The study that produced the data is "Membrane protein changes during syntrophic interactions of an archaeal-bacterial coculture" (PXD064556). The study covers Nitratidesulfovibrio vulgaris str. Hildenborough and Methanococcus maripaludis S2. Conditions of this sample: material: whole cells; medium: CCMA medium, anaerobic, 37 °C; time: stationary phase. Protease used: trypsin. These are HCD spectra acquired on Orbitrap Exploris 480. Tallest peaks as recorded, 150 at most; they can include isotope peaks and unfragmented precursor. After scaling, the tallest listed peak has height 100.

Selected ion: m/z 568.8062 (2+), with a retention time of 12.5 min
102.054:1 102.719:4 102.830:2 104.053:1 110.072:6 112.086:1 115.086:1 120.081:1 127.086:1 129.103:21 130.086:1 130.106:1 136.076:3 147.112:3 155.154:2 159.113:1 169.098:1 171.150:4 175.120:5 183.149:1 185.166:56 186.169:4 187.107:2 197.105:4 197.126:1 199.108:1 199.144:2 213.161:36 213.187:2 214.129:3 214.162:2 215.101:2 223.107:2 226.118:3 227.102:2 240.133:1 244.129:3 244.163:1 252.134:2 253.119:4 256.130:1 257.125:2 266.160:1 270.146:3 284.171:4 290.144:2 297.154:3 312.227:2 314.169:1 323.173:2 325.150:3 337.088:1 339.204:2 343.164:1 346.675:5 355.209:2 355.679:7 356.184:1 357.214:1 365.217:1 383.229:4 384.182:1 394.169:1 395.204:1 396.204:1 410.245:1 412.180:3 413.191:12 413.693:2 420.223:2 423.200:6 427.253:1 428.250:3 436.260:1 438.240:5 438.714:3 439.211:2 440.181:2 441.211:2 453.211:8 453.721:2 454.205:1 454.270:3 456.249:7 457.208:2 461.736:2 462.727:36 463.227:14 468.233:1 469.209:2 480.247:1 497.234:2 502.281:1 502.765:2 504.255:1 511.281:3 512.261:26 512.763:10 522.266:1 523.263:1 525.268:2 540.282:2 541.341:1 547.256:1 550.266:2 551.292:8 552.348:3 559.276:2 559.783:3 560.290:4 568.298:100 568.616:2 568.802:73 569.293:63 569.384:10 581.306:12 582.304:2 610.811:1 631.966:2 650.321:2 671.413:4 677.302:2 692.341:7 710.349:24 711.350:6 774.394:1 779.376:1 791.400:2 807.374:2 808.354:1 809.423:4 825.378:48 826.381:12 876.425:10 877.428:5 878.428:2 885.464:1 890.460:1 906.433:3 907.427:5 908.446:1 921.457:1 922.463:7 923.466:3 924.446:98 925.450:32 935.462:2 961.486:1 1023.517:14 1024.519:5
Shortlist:
#1 IVVDEKYRD (0.99)
PTMs: none
Theoretical neutral mass: 1135.5873 Da
Precursor mass error: +9.2 ppm
Explained intensity: 58%
Bonds covered: 8 of 8
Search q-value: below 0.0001
Source protein: Putative transricptional regulator (MMP1100, Q6LY91)
Position in protein: 127-135
Residues whose order the peaks leave open: none
Peak labels: 102.054 [imm(E)] | 112.086 [imm(R-NH3)] | 136.076 [imm(Y)] | 171.150 [int. VV-CO] | 185.166 [a2] | 186.169 [a2 isotope] | 187.107 [int. VD-CO] | 199.144 [int. VV] | 213.161 [b2] | 214.162 [b2 isotope] | 215.101 [int. VD] | 290.144 [y2] | 312.227 [b3] | 346.675 [y5-H2O 2+] | 355.679 [y5 2+] | 356.184 [y5 2+ isotope] | 413.191 [y6 2+] | 413.693 [y6 2+ isotope] | 427.253 [b4] | 453.211 [y3] | 453.721 [y7-H2O 2+] | 462.727 [y7 2+] | 463.227 [y7 2+ isotope] | 502.281 [b8 2+] | 512.261 [y8 2+] | 512.763 [y8 2+ isotope] | 560.290 [precursor-NH3 2+] | 568.802 [precursor 2+] | 581.306 [y4] | 582.304 [y4 isotope] | 692.341 [y5-H2O] | 710.349 [y5] | 711.350 [y5 isotope] | 807.374 [y6-H2O] | 808.354 [y6-NH3] | 825.378 [y6] | 826.381 [y6 isotope] | 906.433 [y7-H2O] | 907.427 [y7-NH3] | 924.446 [y7] | 925.450 [y7 isotope] | 1023.517 [y8] | 1024.519 [y8 isotope]